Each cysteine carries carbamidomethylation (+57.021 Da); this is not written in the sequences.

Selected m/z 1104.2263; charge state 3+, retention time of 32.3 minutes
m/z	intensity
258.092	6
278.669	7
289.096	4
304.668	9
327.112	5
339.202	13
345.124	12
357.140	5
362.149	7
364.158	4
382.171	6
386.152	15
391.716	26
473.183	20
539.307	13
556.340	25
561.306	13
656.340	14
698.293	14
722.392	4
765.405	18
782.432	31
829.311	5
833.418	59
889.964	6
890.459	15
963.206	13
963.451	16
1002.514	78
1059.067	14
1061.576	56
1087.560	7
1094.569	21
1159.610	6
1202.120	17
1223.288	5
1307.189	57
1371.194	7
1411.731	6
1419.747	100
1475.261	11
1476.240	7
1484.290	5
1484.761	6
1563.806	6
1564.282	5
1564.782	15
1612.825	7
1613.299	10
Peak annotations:
int PC	258.092
y5 2+	278.669
int CQ	289.096
b3-H2O	327.112
int QPL	339.202
b3	345.124
int PCQ	386.152
y7 2+	391.716
b4	473.183
y5-NH3	539.307
y5	556.340
y10 2+	561.306
b6	698.293
y7-NH3	765.405
y7	782.432
y16 2+	833.418
y17 2+	889.964
y19 2+	1002.514
y20 2+	1059.067
y21 2+	1094.569
y23 2+	1202.120
y25 2+	1307.189
y26 2+	1371.194
y27 2+	1419.747
y28-NH3 2+	1475.261
y29 2+	1563.806
Top candidate: SPCQPQPLSQALPQLPGSSSEPLEPEPGRAR
Estimated confidence: 0.90
Elemental formula: C141H228N42O48S
Theoretical neutral mass: 3309.6412 Da
Explained intensity: 72%
Cleavages seen: 14 of 30
Protein's organism: Homo sapiens
Precursor neutral mass: 3309.657 Da

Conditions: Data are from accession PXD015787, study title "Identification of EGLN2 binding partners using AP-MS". Sample: Homo sapiens. Conditions of this sample: material: cell lysate GST pull-down; extract: GST affinity purification, tryptic peptides. The enzyme used for digestion was trypsin. Instrument used: Q Exactive. Fragmentation used: HCD.